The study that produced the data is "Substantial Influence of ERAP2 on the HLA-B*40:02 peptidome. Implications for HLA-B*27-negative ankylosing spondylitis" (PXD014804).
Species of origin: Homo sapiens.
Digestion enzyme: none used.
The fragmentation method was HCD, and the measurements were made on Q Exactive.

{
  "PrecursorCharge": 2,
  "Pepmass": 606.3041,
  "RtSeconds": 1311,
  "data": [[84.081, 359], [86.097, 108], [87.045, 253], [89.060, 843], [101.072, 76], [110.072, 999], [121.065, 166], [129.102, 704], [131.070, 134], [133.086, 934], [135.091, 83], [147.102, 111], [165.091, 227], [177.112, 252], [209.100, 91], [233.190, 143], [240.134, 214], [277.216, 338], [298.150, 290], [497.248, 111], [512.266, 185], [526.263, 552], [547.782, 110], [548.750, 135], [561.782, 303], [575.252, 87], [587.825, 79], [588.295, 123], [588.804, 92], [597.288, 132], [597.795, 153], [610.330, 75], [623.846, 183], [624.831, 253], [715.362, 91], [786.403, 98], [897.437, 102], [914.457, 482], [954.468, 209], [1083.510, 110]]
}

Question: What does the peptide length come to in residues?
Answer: Residues: 11.

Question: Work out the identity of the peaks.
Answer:
| m/z | ion |
|---|---|
| 298.150 | y(3) |
| 497.248 | y(5) |
| 610.330 | y(6) |
| 954.468 | y(9) |
| 1083.510 | y(10) |
| 715.362 | b(6) |
| 786.403 | b(7) |
| 914.457 | b(8) |
| 526.263 | b(9)++ |
| 561.782 | b(10)++ |
| 240.134 | b(2)-H2O |
| 897.437 | b(8)-NH3 |
| 597.795 | p-NH3++ |
| 84.081 | Imm-K-NH3 |
| 86.097 | Imm-L/I |
| 101.072 | Imm-Q |
| 110.072 | Imm-H |

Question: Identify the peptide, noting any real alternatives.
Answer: KESQELAQHAA (near certain, 99%)

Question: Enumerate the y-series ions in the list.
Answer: y3, y5, y6, y9 and y10.

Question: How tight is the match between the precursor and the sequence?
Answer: m/z (calc) = 606.3044; error = -0.5 ppm.

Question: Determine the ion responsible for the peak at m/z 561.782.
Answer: m/z 561.782 is assigned as b(10)++, that is, the first 10 residues (KESQELAQHA), charge 2+.